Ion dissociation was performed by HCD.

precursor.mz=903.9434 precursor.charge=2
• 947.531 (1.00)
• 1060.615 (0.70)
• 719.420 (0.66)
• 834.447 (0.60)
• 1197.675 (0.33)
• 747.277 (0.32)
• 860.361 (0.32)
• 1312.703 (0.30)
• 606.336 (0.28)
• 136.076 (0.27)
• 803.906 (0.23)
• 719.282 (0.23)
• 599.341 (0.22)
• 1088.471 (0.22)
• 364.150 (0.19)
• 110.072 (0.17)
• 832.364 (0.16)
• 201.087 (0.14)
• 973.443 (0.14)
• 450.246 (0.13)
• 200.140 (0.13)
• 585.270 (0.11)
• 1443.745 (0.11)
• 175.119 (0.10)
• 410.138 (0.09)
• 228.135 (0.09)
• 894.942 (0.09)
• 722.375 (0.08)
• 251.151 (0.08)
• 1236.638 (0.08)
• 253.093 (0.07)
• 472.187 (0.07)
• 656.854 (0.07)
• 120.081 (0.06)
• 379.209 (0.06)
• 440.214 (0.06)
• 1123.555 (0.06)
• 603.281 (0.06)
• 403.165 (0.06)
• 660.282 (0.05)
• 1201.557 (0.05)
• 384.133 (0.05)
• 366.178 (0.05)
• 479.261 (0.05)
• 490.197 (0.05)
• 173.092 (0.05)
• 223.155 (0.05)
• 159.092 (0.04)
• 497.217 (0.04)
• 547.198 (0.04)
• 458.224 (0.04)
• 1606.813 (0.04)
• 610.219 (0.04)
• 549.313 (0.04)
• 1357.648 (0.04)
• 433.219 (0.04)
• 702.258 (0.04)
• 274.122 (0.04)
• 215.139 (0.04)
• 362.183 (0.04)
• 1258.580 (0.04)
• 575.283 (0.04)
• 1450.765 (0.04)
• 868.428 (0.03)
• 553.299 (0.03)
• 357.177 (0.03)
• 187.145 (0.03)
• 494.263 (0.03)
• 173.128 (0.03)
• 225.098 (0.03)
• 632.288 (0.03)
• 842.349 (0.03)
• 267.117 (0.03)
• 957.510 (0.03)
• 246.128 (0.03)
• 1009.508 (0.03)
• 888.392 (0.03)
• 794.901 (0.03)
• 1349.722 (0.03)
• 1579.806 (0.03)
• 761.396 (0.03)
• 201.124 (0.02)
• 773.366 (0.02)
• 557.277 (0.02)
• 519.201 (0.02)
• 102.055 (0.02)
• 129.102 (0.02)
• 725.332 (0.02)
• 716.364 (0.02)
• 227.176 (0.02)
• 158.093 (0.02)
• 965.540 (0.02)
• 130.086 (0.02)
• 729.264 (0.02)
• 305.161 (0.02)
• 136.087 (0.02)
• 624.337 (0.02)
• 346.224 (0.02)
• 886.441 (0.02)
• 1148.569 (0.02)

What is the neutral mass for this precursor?
Using (m/z − 1.00728) × 2, the mass is 1805.872 Da.

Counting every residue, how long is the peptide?
Length: 16 residues.

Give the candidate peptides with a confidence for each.
AEYMN(deam)HLIDIGVAGFR - 0.90

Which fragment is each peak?
102.055 = E immonium; 110.072 = H immonium; 120.081 = F immonium; 136.076 = Y immonium; 158.093 = y1-NH3; 173.092 = a2; 175.119 = y1; 201.087 = b2; 223.155 = int(HL-CO); 225.098 = int(N(deam)H-CO); 227.176 = int(LI); 228.135 = int(GVA); 251.151 = int(HL); 253.093 = int(N(deam)H); 305.161 = y2-NH3; 362.183 = y3-NH3; 364.150 = b3; 366.178 = int(N(deam)HL); 379.209 = y3; 384.133 = int(MN(deam)H); 410.138 = int(YMN(deam)); 433.219 = y4-NH3; 450.246 = y4; 479.261 = int(N(deam)HLI); 497.217 = int(MN(deam)HL); 547.198 = int(YMN(deam)H); 549.313 = y5; 599.341 = y11(2+); 606.336 = y6; 610.219 = b5; 656.854 = y12(2+); 719.282 = a6; 719.420 = y7; 722.375 = y13(2+); 729.264 = b6-H2O; 747.277 = b6; 794.901 = y14-H2O(2+); 803.906 = y14(2+); 832.364 = a7; 834.447 = y8; 842.349 = b7-H2O; 860.361 = b7; 868.428 = y15(2+); 894.942 = precursor-H2O(2+); 947.531 = y9; 973.443 = b8; 1060.615 = y10; 1088.471 = b9; 1197.675 = y11; 1201.557 = b10; 1258.580 = b11; 1312.703 = y12; 1357.648 = b12; 1443.745 = y13; 1606.813 = y14

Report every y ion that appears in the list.
y1, y3, y4, y5, y6, y7, y8, y9, y10, y11, y12, y13, y14 and y15.

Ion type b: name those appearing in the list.
b2, b3, b5, b6, b7, b8, b9, b10, b11 and b12.